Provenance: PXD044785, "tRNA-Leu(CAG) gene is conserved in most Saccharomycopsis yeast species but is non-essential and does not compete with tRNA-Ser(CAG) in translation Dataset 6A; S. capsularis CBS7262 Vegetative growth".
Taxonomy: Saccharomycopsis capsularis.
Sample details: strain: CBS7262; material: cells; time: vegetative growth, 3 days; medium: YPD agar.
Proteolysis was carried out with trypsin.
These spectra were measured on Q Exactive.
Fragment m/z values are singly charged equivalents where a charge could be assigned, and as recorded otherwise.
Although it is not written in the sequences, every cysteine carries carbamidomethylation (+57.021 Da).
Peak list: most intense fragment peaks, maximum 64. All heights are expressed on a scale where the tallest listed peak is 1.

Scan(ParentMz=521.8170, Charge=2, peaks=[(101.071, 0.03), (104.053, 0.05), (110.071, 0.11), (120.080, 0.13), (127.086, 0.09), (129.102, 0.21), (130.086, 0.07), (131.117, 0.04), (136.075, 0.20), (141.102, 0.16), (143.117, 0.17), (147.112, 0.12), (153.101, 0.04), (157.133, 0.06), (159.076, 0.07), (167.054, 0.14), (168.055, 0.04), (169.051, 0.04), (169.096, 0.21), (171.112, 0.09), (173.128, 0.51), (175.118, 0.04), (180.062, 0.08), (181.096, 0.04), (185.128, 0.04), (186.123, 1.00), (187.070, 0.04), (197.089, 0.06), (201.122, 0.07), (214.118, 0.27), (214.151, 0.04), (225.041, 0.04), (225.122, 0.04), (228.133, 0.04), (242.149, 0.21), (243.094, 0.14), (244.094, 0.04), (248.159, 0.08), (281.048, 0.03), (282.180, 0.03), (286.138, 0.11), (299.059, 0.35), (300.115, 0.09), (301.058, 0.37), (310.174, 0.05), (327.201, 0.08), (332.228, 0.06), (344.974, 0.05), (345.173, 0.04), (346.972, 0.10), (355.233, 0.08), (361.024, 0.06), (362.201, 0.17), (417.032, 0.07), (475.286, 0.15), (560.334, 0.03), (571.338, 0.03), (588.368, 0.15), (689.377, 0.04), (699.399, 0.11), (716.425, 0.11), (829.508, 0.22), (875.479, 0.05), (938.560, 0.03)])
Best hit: NVLQILNTK
Conf.: confident
Modified residues: none
Calculated mass: 1041.6182 Da
Matched intensity: 40%
Bond coverage: 7 of 8
From protein: t-SNARE syntaxin (DASC09_017860, A0AAV5QIF1)
Location: 130-138
Labelled peaks: 101.071 -> Q immonium; 129.102 -> y1-H2O+; 130.086 -> y1-NH3+; 147.112 -> y1+; 186.123 -> a2+; 197.089 -> b2-NH3+; 214.118 -> b2+; 248.159 -> y2+; 310.174 -> b3-NH3+; 327.201 -> b3+; 345.173 -> y3-NH3+; 355.233 -> internal-LQI; 362.201 -> y3+; 475.286 -> y4+; 571.338 -> y5-NH3+; 588.368 -> y5+; 699.399 -> y6-NH3+; 716.425 -> y6+; 829.508 -> y7+